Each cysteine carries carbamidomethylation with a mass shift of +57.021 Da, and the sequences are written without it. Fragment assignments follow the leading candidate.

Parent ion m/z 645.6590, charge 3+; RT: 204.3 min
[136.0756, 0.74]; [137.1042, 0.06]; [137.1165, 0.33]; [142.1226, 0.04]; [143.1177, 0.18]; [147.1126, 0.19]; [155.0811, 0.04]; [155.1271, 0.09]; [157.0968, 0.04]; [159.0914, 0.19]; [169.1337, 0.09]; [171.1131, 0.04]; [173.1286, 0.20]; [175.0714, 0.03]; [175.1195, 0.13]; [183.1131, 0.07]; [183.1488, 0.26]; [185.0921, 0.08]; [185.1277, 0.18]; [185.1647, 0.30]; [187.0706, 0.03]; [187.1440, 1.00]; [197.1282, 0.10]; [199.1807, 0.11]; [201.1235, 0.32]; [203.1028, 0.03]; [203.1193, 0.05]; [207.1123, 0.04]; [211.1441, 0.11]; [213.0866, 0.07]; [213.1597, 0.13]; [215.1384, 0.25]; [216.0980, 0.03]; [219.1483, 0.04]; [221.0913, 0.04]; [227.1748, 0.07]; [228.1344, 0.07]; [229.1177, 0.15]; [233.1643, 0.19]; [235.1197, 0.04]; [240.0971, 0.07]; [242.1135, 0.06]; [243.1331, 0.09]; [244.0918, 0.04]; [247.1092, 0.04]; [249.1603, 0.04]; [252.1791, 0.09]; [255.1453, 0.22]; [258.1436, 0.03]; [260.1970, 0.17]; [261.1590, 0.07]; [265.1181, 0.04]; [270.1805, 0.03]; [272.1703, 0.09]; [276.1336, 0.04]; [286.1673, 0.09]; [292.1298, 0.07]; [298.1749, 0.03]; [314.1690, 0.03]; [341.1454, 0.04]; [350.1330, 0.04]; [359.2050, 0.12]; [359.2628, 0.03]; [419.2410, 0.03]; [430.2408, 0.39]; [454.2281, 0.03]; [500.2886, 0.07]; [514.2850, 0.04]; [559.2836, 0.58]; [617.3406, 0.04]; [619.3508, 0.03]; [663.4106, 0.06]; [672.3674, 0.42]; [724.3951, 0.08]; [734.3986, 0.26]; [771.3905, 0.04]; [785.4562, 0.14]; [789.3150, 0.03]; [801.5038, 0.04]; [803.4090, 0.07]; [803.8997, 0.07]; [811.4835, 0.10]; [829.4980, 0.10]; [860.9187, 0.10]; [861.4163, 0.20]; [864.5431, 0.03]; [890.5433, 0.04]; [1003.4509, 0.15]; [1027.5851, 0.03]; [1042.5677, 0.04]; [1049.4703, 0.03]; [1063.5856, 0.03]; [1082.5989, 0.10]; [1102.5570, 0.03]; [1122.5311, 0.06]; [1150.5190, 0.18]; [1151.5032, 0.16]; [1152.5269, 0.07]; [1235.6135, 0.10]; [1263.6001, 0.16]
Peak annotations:
175.1195,y1 +R
272.1703,y2 +P
359.2050,y3 +S
430.2408,y4 +A
559.2836,y5 +Q(+0.98)
672.3674,y6 +I
785.4562,y7 +L
803.4090,y13 2+
860.9187,y14 2+ +D
215.1384,b2 +TL
1003.4509,b8
1150.5190,b9 +F
1263.6001,b10 +L
255.1453,y2-NH3
207.1123,y4-NH3 2+
197.1282,b2-H2O
187.1440,a2
1235.6135,a10
314.1690,int(IQ(+0.98)A)
159.0914,immonium W
861.4163,y14 2+ M+1
Candidate peptides:
1) TLDSWRDEFLIQ(+0.98)ASPR (secure)
Molecular formula: C86H131N23O28
Precursor error: +0.9 ppm
Matched intensity: 39%
Taxon: Homo sapiens
Neutral mass: 1933.955 Da
Residues the ladder does not order: T1-L2, S4-E8

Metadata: Taxonomy: Homo sapiens. Sample details: method: SILAC spike-in standard, Q Exactive LC-MS/MS. Protein cleavage by trypsin. Fragmented by HCD.